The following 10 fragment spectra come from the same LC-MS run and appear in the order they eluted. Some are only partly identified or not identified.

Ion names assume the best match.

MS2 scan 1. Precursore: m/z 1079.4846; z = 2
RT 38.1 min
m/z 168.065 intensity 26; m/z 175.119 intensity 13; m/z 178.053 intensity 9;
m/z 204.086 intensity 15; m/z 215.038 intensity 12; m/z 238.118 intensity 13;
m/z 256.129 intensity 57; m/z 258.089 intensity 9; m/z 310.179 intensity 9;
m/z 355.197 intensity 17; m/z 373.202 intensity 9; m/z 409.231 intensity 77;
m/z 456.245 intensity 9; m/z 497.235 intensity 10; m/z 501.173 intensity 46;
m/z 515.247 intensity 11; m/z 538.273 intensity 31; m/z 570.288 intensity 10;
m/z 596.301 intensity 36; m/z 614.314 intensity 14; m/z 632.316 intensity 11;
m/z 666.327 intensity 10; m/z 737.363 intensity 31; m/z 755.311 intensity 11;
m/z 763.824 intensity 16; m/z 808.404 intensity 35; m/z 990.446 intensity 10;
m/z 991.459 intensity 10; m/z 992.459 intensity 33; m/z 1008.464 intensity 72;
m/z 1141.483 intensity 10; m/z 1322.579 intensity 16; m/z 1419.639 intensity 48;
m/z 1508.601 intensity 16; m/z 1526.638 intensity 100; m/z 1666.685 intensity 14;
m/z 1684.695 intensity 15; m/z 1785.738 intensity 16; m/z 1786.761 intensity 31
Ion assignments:
175.12,y1 +R
409.23,y3 +PH
538.27,y4 +E
666.33,y5 +Q
737.36,y6 +A
808.40,y7 +A
1141.48,y9 +DW(diox)
1526.64,y12 +PC(cam)Q
763.82,y12^2
1684.70,y14 +GT
1785.74,y15 +T
373.20,b4
632.32,b7 +TGT
1008.46,y8-H2O
1508.60,y12-H2O
755.31,y12-NH3^2
1666.69,y14-H2O
256.13,b3-H2O
355.20,b4-H2O
456.25,b5-H2O
614.31,b7-H2O
258.09,internal PC(cam)
501.17,internal PC(cam)QD
Peptide candidates:
1. ATTVTGTPC(cam)QDW(diox)AAQEPHR (fairly high)
Molecular formula: C89H136N28O33S
Bonds covered: 10 of 18
Organism: Homo sapiens

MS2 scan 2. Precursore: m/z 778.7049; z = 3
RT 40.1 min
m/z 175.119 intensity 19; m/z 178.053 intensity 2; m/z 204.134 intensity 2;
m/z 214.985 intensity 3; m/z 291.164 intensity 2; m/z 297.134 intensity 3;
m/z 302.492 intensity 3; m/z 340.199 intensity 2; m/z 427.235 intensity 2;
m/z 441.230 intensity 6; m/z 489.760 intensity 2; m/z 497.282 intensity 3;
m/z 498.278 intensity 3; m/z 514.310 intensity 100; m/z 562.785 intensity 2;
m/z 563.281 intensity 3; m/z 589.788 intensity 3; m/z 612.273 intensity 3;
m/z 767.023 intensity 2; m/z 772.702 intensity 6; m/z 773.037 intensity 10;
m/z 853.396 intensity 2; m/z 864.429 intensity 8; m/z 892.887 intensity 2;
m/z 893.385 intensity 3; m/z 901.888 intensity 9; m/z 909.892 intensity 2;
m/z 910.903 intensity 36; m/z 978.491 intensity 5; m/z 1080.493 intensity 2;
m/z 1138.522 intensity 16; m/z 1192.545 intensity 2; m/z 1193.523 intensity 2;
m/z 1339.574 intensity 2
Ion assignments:
175.12,y1 +R
514.31,y4 +PNK
978.49,y8
1138.52,y9 +C(cam)
612.27,b5
441.23,b7^2 +LR
489.76,b8^2 +P
853.40,b13^2
910.90,b14^2 +D
1080.49,b17^2 +PNK
497.28,y4-NH3
864.43,b7-NH3
589.79,b9-H2O^2
1339.57,b10-NH3
901.89,b14-H2O^2
772.70,parent-H2O^3
773.04,parent-NH3^3
340.20,internal PNK
Peptide candidates:
1. NPDRELRPW(diox)C(cam)FTTDPNKR (low)

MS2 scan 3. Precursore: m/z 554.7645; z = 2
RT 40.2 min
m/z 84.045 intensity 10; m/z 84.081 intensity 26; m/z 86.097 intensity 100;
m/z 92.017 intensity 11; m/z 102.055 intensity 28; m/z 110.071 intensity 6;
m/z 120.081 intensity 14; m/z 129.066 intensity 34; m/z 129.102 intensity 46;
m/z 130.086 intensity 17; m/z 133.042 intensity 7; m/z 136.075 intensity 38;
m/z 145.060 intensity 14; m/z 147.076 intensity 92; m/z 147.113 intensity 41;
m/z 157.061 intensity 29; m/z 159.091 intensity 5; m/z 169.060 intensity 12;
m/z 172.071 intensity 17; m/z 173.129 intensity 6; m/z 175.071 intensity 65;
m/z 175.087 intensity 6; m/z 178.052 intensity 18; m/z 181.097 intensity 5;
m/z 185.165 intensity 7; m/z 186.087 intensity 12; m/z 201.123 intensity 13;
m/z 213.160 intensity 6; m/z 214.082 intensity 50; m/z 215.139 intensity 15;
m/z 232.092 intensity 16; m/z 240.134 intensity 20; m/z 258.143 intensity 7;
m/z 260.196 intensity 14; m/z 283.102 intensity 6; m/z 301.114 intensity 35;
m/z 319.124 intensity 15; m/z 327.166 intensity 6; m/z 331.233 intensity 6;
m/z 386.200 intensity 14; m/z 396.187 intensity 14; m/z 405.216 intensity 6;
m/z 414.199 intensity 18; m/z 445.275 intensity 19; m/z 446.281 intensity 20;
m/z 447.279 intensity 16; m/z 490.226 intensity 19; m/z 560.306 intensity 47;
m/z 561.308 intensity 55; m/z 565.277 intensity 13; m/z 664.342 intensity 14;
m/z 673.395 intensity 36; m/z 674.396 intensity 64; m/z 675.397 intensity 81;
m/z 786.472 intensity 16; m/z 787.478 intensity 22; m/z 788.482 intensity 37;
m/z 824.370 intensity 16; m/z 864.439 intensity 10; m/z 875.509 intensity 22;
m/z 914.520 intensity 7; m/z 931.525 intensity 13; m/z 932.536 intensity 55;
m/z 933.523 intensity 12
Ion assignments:
565.28,y4
664.34,y5 +V
824.37,y6 +C(cam)
172.07,b2 +GN
86.10,immonium L/I
133.04,immonium C(cam)
Peptide candidates:
1. GNLC(cam)VNLM(diox)R (low)

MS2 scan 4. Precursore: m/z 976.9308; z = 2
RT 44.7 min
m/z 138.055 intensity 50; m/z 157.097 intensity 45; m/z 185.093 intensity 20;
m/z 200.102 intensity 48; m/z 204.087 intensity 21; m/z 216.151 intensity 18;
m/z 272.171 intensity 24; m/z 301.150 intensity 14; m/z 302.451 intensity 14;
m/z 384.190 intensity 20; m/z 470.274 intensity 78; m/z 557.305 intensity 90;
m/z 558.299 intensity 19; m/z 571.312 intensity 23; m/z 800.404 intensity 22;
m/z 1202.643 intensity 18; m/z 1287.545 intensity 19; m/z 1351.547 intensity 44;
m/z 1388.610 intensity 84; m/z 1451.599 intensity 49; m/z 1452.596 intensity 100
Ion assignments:
272.17,y2 +PR
470.27,y4 +PT
557.31,y5 +S
800.40,y7 +GW
1351.55,y11
1452.60,y12 +T
200.10,b2 +AQ
301.15,b3 +T
1287.55,y11-CH4SO
384.19,b4-H2O
157.10,internal SP-CO
185.09,internal SP
Peptide candidates:
1. AQTTVTC(cam)M(ox)EN(deam)GWSPTPR (low)

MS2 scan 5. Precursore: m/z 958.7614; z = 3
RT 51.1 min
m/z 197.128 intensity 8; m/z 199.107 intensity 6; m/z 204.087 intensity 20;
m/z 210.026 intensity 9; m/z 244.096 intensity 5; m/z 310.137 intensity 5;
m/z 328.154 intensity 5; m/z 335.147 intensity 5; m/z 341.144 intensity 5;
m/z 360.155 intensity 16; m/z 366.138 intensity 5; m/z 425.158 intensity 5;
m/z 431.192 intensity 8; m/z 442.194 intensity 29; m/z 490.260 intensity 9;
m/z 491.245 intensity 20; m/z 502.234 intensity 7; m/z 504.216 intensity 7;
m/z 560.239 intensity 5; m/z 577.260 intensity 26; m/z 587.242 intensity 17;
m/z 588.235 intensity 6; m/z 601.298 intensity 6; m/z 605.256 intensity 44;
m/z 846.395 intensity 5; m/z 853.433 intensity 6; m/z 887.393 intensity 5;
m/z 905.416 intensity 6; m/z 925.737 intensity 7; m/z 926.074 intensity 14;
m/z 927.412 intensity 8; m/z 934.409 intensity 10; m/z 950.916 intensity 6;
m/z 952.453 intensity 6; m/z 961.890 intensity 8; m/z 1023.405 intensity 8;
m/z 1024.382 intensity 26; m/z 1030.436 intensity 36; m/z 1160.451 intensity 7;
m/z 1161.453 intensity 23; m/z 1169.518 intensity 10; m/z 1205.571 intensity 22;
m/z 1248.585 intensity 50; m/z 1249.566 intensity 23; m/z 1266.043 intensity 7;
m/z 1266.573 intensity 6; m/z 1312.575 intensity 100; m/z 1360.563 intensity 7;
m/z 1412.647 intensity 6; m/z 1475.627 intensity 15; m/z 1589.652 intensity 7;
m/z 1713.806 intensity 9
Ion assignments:
491.25,y5
1024.38,y10
1161.45,y11 +H
1360.56,y13 +AQ
961.89,y19^2
1030.44,y20^2 +H
1266.04,y25^2
925.74,y27^3 +PF
197.13,b2 +VP
601.30,b6
1713.81,b17
360.16,internal PFD
431.19,internal PFDA
926.07,y27^3 M+1
Peptide candidates:
1. VPFDAATLHTSTAMAAQHGMDDDGTGQ(deam)K (medium)

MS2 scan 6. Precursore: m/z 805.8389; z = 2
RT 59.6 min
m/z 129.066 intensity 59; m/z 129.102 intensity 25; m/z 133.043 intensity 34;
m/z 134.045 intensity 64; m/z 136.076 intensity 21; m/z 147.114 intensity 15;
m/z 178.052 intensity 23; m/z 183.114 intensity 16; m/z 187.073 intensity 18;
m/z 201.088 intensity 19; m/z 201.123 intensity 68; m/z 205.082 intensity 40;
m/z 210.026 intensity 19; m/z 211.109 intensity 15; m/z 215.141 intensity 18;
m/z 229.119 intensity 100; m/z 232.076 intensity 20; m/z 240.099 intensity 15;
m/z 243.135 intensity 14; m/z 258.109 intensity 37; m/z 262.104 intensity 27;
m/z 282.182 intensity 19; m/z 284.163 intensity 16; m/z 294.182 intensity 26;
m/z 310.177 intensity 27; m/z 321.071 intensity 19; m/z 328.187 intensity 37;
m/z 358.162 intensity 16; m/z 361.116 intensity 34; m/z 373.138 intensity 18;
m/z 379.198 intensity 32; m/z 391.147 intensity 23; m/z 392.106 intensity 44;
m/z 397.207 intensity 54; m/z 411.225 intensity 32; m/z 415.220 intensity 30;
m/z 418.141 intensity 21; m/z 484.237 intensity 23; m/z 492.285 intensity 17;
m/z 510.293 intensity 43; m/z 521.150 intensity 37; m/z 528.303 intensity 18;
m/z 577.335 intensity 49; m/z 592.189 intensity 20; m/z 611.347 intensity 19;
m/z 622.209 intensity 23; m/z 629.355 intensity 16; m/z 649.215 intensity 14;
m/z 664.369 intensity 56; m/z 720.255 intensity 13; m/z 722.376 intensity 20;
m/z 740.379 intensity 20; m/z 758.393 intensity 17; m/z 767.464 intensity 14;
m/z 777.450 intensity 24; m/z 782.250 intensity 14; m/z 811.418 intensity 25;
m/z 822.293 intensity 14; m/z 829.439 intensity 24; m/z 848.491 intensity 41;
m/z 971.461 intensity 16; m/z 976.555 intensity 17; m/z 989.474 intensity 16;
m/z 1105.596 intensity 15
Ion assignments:
134.05,y1 +D
205.08,y2 +A
262.10,y3 +G
391.15,y4 +E
622.21,y6 +C(cam)A
782.25,y7 +C(cam)
229.12,b2 +EV
328.19,b3 +V
415.22,b4 +S
528.30,b5 +L
629.36,b6 +T
758.39,b7 +E
829.44,b8 +A
187.07,y2-H2O
373.14,y4-H2O
211.11,b2-H2O
310.18,b3-H2O
397.21,b4-H2O
510.29,b5-H2O
611.35,b6-H2O
740.38,b7-H2O
811.42,b8-H2O
971.46,b9-H2O
201.12,a2
129.07,internal GA
201.09,internal EA
215.14,internal LT
232.08,internal AC(cam)
240.10,internal AEG-H2O
258.11,internal AEG
321.07,internal C(cam)C(cam)
361.12,internal EAC(cam)
392.11,internal AC(cam)C(cam)
418.14,internal C(cam)AEG
521.15,internal EAC(cam)C(cam)
133.04,immonium C(cam)
Peptide candidates:
1. EVVSLTEAC(cam)C(cam)AEGAD (high)
Molecular formula: C63H103N17O28S2
Bonds covered: 12 of 14
Organism: Homo sapiens

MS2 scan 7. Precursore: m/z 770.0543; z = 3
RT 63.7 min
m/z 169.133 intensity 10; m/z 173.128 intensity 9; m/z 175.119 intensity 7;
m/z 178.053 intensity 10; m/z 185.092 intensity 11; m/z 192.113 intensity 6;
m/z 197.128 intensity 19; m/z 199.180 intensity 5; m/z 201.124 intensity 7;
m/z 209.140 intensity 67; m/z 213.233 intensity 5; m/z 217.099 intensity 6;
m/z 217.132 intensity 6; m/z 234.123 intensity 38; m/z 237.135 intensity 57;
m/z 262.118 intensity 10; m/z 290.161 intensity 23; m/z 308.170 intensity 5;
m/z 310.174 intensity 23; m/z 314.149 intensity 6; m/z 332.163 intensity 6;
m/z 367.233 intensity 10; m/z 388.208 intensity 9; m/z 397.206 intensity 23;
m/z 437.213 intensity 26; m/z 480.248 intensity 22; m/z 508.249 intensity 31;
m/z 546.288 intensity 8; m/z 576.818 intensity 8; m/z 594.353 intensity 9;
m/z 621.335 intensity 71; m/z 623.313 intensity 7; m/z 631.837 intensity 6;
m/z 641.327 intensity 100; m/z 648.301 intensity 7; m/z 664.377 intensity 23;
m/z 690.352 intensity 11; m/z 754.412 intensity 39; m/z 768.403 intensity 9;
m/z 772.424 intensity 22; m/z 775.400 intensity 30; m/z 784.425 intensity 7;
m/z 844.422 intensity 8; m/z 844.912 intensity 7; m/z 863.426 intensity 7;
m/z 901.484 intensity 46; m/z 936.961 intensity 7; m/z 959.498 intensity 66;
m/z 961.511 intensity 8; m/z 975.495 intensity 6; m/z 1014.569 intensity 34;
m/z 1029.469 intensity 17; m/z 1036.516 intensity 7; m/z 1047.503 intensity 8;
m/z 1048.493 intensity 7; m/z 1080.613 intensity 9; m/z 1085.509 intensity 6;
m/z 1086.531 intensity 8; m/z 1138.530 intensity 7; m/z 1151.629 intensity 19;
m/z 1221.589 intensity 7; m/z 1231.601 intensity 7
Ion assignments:
310.17,y2 +YK
397.21,y3 +S
641.33,y5 +PF
754.41,y6 +L
901.48,y7 +F
1014.57,y8 +L
1151.63,y9 +H
844.42,y13^2
1036.52,y17^2
237.14,b2 +HV
308.17,b3 +A
437.21,b4 +E
508.25,b5 +A
621.34,b6 +I
1029.47,b9 +C(triox)KE
623.31,y5-H2O
631.84,y10-NH3^2
290.16,b3-H2O
209.14,a2
314.15,internal PFS-H2O
332.16,internal PFS
Peptide candidates:
1. HVAEAIC(triox)KEQHLFLPFSYK (medium)

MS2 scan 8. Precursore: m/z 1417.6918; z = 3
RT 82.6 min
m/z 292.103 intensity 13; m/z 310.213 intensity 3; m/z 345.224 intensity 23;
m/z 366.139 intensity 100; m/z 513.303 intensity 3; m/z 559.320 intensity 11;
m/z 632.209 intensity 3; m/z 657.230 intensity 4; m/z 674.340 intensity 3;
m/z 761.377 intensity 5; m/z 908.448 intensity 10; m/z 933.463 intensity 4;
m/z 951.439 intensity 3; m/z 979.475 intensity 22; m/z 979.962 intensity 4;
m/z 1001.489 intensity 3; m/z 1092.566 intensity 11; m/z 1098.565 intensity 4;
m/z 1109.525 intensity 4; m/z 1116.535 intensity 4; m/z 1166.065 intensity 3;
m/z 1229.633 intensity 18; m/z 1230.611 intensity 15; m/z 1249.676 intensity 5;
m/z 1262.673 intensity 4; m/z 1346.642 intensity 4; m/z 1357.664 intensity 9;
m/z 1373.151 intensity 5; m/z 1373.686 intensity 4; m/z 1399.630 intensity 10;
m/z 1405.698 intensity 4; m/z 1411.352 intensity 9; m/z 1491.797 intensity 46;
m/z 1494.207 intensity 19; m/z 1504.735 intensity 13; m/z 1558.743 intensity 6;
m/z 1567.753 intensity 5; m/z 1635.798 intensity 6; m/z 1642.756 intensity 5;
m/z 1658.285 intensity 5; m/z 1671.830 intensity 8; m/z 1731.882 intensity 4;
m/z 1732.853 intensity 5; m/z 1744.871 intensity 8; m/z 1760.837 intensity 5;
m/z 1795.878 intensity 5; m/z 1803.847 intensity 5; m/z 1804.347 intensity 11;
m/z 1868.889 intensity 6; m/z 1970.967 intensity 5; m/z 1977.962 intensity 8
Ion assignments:
345.22,y3 +VAR
559.32,y5 +VD
674.34,y6 +D
761.38,y7 +S
908.45,y8 +F
979.48,y9 +A
1092.57,y10 +L
1229.63,y11 +H
1357.66,y12 +Q
1504.74,y13 +F
1732.85,y15 +N(deam)I
1109.53,y19^2
1166.07,y20^2 +I
1558.74,y27^2
1760.84,y31^2
1804.35,y32^2 +S
1868.89,y33^2 +E
513.30,b5
933.46,b9
1373.15,b25^2
1635.80,b29^2
1744.87,b31^2 +AF
1795.88,y32-NH3^2
1116.54,b11-NH3
1411.35,parent-NH3^3
Peptide candidates:
1. VLSNVESGFSLKPC(cam)ALSEIGC(cam)HMN(deam)IFQHLAFSDVDVAR as its M+2 isotope (fairly high)
Molecular formula: C186H290N50O58S3
Bonds covered: 18 of 37
Organism: Homo sapiens

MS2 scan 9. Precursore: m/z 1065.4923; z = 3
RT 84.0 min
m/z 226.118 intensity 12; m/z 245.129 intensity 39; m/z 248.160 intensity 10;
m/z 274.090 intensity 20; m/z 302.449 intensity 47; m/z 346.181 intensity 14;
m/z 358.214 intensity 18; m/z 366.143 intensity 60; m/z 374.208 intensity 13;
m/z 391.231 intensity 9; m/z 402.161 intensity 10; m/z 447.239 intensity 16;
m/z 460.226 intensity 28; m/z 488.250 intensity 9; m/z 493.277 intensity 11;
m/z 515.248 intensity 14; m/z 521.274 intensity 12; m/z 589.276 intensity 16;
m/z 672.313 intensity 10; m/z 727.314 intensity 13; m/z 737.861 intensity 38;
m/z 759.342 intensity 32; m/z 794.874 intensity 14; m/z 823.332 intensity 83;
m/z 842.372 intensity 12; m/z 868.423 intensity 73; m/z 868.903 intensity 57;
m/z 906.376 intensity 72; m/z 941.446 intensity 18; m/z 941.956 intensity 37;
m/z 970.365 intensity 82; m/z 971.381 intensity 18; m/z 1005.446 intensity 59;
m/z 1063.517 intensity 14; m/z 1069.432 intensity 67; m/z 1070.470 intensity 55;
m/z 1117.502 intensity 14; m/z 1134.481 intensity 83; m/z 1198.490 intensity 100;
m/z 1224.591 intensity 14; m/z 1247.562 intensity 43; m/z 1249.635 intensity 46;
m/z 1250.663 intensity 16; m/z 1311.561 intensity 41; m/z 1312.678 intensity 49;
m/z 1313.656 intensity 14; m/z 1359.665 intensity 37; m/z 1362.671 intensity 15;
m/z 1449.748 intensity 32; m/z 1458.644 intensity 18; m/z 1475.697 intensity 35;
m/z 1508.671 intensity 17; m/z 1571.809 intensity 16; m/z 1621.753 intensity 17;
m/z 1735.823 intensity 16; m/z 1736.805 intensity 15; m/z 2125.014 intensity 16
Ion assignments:
248.16,y2 +TK
1735.82,y15
868.42,y15^2
1247.56,b23^2
Peptide candidates:
1. SMSDPKPLSPTADESSRAPFQYTEGYTTK as its M+3 isotope (very low)
2. SMSDPKPLSPTADESSRAPFQ(deam)YTEGYTTK as its M+2 isotope (very low)
A deamidated peptide is hard to tell from a heavier isotope of the unmodified one.

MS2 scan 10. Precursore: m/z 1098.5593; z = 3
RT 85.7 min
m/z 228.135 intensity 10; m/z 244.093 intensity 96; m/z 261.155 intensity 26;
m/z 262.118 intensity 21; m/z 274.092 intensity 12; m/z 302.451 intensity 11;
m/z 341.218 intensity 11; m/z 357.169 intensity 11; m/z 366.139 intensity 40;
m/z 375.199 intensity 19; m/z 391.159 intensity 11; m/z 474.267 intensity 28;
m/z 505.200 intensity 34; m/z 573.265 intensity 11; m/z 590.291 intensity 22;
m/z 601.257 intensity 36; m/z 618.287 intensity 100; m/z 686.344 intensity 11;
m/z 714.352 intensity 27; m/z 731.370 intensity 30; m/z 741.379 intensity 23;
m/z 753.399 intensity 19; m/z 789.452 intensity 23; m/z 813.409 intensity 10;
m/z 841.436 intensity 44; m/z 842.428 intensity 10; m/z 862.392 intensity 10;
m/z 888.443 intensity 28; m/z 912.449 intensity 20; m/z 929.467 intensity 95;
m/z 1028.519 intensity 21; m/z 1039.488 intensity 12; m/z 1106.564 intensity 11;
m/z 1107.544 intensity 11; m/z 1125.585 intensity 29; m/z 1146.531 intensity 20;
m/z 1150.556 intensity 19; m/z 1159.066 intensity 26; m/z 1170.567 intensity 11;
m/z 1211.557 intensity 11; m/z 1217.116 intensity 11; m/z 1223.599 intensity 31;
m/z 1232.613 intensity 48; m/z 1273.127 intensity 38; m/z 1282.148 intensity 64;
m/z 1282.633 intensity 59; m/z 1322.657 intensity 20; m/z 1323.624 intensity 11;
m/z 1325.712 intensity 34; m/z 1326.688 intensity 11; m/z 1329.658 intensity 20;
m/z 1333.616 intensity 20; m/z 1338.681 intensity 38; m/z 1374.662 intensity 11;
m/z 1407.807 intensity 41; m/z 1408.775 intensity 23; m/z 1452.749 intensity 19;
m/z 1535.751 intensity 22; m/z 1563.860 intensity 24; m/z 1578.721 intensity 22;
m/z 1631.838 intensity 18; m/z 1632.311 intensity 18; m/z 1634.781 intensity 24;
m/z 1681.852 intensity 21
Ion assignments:
261.16,y2 +NK
474.27,y4 +NV
929.47,y9
1028.52,y10 +V
1325.71,y13 +PSL
1159.07,y21^2
1232.61,y22^2 +F
1282.15,y23^2 +V
1338.68,y24^2 +I
244.09,b2 +DQ
391.16,b3 +F
505.20,b4 +N
618.29,b5 +L
731.37,b6 +I
912.45,y9-NH3
1681.85,y15-H2O
841.44,y15-H2O^2
1106.56,y20-H2O^2
1150.56,y21-NH3^2
1223.60,y22-H2O^2
1273.13,y23-H2O^2
1329.66,y24-H2O^2
601.26,b5-NH3
714.35,b6-NH3
813.41,b7-NH3
590.29,a5
228.14,internal NL
262.12,internal FN
341.22,internal NLI
375.20,internal FNL
Peptide candidates:
1. DQFNLIVFSTEATQW(diox)RPSLVPASAENVNK (very low)

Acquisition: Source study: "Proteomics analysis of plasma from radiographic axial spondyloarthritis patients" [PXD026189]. The sample under study is from Homo sapiens. Experimental condition: material: depleted plasma; treatment: adalimumab; clinical group: axial spondyloarthritis, non-responder. The proteins underwent trypsin digestion. Instrument for these spectra: Q Exactive HF.